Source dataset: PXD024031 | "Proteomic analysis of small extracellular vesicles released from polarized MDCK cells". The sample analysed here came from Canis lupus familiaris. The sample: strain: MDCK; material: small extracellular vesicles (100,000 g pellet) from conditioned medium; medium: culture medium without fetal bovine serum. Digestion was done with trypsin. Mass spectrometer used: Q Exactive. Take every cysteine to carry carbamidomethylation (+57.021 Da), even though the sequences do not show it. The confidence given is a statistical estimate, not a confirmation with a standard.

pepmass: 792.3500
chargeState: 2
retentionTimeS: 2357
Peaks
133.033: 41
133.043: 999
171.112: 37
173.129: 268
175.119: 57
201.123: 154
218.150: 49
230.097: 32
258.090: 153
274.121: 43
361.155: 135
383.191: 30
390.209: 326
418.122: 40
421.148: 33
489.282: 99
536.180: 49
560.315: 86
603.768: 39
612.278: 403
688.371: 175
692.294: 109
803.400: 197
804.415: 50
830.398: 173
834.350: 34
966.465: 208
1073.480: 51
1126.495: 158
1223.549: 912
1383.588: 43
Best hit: SLCPCYDQAVSQR
ID confidence: 99%
Also possible: none
Mods: only the fixed ones; Calculated mass: 1582.6868 Da; Bond coverage: 10 of 12; Species: Canis lupus
Assignments: [(175.119, "y(1)"), (390.209, "y(3)"), (489.282, "y(4)"), (560.315, "y(5)"), (688.371, "y(6)"), (803.400, "y(7)"), (966.465, "y(8)"), (1126.495, "y(9)"), (1223.549, "y(10)"), (612.278, "y(10)²⁺"), (1383.588, "y(11)"), (692.294, "y(11)²⁺"), (201.123, "b(2)"), (361.155, "b(3)"), (603.768, "y(10)-NH3²⁺"), (173.129, "a(2)"), (171.112, "AV internal"), (230.097, "CP-CO internal"), (258.090, "CP internal"), (274.121, "LC internal"), (418.122, "CPC internal"), (536.180, "PCYD internal"), (133.043, "Imm-C(cam)")]